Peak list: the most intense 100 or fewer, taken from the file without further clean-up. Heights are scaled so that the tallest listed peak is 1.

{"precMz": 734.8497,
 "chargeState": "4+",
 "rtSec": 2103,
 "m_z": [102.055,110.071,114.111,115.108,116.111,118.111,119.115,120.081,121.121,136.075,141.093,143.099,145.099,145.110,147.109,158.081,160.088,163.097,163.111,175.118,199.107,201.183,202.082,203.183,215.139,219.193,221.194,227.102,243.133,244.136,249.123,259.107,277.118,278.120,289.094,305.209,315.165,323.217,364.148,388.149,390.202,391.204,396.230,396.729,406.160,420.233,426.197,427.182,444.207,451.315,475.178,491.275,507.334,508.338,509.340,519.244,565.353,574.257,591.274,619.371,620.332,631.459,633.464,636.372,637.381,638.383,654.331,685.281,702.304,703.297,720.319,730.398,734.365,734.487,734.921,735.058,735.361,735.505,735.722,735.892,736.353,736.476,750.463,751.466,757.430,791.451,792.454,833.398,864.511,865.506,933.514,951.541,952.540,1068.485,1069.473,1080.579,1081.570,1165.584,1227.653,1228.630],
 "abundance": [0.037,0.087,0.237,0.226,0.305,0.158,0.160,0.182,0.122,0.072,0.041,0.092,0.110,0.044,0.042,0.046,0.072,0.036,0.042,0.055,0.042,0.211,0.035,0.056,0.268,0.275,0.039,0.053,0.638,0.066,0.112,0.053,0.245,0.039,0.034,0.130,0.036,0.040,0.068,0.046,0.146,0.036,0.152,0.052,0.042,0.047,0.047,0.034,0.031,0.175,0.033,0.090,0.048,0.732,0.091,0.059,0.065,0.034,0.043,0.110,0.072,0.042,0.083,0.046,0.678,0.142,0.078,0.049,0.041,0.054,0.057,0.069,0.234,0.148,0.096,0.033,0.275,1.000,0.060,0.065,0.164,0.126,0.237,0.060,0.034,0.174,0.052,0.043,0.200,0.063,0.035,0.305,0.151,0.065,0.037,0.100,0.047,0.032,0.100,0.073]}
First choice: [+304.2054]-DAYGQNDIDDSM[+15.9949]IC[+57.0215]AGVPEGGK[+304.2054] [0.90]
Mods: an iTRAQ 8-plex tag on the N-terminus, oxidation on M12, carbamidomethylation on C14 and an iTRAQ 8-plex tag on K22; Calculated monoisotopic mass: 2935.3789 Da; Precursor mass error: -3.1 ppm; Explained intensity: 27%; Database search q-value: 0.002; Stretches of unproven order: G4-D7, I8-V17, P18-E19
Matched peaks:
102.055: E immonium
114.111: reporter ion
115.108: reporter ion
116.111: reporter ion
118.111: reporter ion
119.115: reporter ion
121.121: reporter ion
136.075: Y immonium
305.209: intact tag
396.230: y5++
396.729: y5++ isotope
420.233: b1
451.315: y1
491.275: b2
508.338: y2
509.340: y2 isotope
565.353: y3
654.331: b3
791.451: y5
792.454: y5 isotope
1068.485: b7

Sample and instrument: Sample: Penaeus vannamei. Recorded for this sample: material: hepatopancreas; treatment: white spot syndrome virus infection; time: 12 h post infection. Proteins were proteolysed with trypsin. Instrument: Q Exactive HF.